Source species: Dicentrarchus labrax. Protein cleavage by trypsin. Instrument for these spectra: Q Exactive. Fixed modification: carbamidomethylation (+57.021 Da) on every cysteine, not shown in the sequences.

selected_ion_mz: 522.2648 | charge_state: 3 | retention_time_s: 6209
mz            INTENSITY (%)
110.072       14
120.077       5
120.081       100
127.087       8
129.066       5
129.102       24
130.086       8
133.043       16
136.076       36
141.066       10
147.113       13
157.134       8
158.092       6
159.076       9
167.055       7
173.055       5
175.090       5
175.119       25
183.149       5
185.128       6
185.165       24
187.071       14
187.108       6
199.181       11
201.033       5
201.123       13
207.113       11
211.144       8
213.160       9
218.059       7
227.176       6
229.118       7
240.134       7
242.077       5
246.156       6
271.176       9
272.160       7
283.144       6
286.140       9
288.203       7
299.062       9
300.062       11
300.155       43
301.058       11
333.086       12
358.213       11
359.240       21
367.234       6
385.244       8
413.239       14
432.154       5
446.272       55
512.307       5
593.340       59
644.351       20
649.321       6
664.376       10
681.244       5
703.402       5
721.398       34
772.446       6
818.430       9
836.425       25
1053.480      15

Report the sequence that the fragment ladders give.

The precursor at m/z 522.2648, charge 3+, has a neutral mass of 1563.773 Da.

For the y series, read from the C-terminus and start from water plus a proton (19.018):
y1 175.119: +156.101 = R
y2 288.203: +113.084 = L/I
y3 359.240: +71.037 = A
y4 446.272: +87.032 = S
y5 593.340: +147.068 = F
y6 664.376: +71.036 = A
y7 721.398: +57.022 = G
y8 836.425: +115.027 = D
y10 1053.480: +217.055 = possibly C(+57.02) + G
MH+ - last y ion: 511.30 = an unread stretch

b series read N-terminus first; origin at a proton (1.007):
b? 187.071: +186.064 = possibly W, or A + D, or E + G
b? 300.155: +113.084 = L/I
b? 413.239: +113.084 = L/I
b? 512.307: +99.068 = V

Combined: {186.064}LLV{217.055}DGAFSALR. These steps give only the mass of each gap. Leu and Ile weigh the same, so both are written L.

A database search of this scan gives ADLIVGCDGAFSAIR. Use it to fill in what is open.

186.064: AD, 186.064 by calculation
217.055: GC[+57.0215], 217.052 by calculation
The whole peptide comes to 1563.772 Da, against 1563.773 measured.

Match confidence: firm, 99%
Assigned peaks:
120.081: imm. F
129.066: int GA
133.043: imm. C(cam)
157.134: int AI-CO
158.092: y1-NH3
159.076: a2
173.055: int DG
175.119: y1
185.128: int AI
185.165: int IV-CO
187.071: b2
199.181: int LI-CO
201.123: int DL-CO
213.160: int IV
218.059: int GC
227.176: int LI
229.118: int DL
271.176: y2-NH3
272.160: a3
288.203: y2
300.155: b3
333.086: int GCD
359.240: y3
385.244: a4
413.239: b4
432.154: int VGCD
446.272: y4
512.307: b5
593.340: y5
664.376: y6
721.398: y7
836.425: y8
1053.480: y10